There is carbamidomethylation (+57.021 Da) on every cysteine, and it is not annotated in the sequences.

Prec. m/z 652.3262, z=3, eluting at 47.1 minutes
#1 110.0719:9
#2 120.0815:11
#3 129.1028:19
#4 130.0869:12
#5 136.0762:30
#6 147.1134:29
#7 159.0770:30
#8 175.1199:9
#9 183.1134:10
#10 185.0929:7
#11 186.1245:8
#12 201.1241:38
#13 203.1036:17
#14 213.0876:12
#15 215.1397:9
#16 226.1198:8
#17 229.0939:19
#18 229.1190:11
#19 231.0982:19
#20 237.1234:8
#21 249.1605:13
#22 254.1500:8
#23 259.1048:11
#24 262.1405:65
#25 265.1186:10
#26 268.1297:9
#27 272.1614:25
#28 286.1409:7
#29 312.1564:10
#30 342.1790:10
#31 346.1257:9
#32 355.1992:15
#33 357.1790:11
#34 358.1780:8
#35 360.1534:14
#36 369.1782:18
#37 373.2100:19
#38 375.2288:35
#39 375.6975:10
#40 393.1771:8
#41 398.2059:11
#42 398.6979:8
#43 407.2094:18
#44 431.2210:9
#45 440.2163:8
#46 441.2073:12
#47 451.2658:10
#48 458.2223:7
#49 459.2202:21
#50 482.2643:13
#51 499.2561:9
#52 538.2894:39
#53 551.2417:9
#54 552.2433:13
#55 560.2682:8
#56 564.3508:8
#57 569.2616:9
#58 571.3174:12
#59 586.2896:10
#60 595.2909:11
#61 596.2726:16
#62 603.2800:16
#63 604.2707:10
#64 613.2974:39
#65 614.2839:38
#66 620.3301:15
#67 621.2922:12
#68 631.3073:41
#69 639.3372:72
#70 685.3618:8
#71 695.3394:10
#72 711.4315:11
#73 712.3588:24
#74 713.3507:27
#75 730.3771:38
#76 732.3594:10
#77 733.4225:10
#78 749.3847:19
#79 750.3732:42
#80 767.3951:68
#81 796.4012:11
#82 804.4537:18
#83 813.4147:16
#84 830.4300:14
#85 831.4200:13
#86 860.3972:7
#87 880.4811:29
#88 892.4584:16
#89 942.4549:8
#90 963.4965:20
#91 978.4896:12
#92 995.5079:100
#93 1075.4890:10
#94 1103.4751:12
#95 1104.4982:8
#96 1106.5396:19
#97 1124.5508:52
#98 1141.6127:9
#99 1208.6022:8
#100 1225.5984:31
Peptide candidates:
1. TGLTSGNVTEN(deam)LQTYIDK | confident
Modifications: deamidation on N11
Precursor error: +1.9 ppm
Intensity explained: 67%
Bonds covered: 14 of 17
Organism: Homo sapiens
Neutral mass: 1953.957 Da
Peak labels: 129.1028 [y1-H2O]; 130.0869 [y1-NH3]; 136.0762 [imm. Y]; 147.1134 [y1]; 159.0770 [b2]; 183.1134 [int VT-H2O]; 201.1241 [int VT]; 203.1036 [int TE-CO]; 213.0876 [int TE-H2O]; 215.1397 [int LT]; 229.1190 [int N(deam)L]; 231.0982 [int TE]; 237.1234 [int TY-CO]; 254.1500 [b3-H2O]; 259.1048 [int SGN]; 262.1405 [y2]; 265.1186 [int TY]; 272.1614 [b3]; 346.1257 [int TEN(deam)]; 355.1992 [b4-H2O]; 357.1790 [int N(deam)LQ]; 360.1534 [int TSGN]; 373.2100 [b4]; 375.2288 [y3]; 393.1771 [int QTY]; 499.2561 [b6-H2O]; 538.2894 [y4]; 613.2974 [y10^2+]; 614.2839 [b7-NH3]; 631.3073 [b7]; 639.3372 [y5]; 712.3588 [b8-H2O]; 713.3507 [b8-NH3]; 730.3771 [b8]; 749.3847 [y6-H2O]; 750.3732 [y6-NH3]; 767.3951 [y6]; 813.4147 [b9-H2O]; 831.4200 [b9]; 880.4811 [y7]; 942.4549 [b10-H2O]; 978.4896 [y8-NH3]; 995.5079 [y8]; 1075.4890 [b11]; 1106.5396 [y9-H2O]; 1124.5508 [y9]; 1225.5984 [y10]

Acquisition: Source organism: Homo sapiens. Digested with trypsin. Fragmentation type: HCD.